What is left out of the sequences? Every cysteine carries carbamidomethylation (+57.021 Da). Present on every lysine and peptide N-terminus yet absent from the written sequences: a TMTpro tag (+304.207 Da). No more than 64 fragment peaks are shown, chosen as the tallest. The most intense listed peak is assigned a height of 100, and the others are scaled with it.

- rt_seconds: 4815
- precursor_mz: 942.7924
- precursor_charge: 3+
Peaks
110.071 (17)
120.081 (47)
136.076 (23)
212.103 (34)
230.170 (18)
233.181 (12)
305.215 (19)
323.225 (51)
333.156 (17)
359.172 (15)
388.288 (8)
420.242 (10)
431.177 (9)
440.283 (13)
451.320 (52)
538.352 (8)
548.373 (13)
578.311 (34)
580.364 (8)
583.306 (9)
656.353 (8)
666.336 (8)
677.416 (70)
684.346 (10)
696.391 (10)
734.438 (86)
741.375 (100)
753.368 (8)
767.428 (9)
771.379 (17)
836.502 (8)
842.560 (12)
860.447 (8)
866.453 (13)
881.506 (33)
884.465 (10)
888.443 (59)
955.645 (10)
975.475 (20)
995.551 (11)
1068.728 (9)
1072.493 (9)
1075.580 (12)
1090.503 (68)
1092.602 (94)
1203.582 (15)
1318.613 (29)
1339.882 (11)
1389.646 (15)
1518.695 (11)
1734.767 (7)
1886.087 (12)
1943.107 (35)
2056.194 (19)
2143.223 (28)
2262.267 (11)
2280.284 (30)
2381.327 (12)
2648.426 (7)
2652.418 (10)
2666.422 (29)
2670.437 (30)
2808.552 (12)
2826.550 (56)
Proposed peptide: DSAYFSDLDAESEPNFGPEK (confidence 99%)
Mods: only the fixed ones
Calculated mass: 2825.3529 Da
Error: +0.9 ppm
Intensity explained: 60%
Backbone bonds with an ion: 17 of 19
Source protein: Apoptosis-associated tyrosine kinase (Aatk, A0ABK0M0C0)
Taxon: Rattus norvegicus
Observed mass: 2825.355 Da
Order not shown by the fragments: S2-A3, S12-E13
What each peak is: 120.081: imm F, 136.076: imm Y, 212.103: internal PN, 305.215: cleaved tag, 359.172: internal PNF, 420.242: b1, 431.177: internal SDLD, 451.320: y1, 578.311: b3, 580.364: y2, 677.416: y3, 734.438: y4, 741.375: b4, 860.447: a5, 881.506: y5, 888.443: b5, 975.475: b6, 995.551: y6, 1072.493: b7-18, 1075.580: y7-17, 1090.503: b7, 1092.602: y7, 1203.582: b8, 1318.613: b9, 1389.646: b10, 1518.695: b11, 1734.767: b13

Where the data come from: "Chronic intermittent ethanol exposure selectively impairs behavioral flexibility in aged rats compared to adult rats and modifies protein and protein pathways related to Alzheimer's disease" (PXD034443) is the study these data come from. Sample origin: Rattus norvegicus. Sample conditions: material: hippocampus; time: aged (70 weeks old at start); tmt mix: ethanol gavage and water gavage rats; fraction: 12. Proteins were cut into peptides with trypsin. The measurements were made on Q Exactive HF.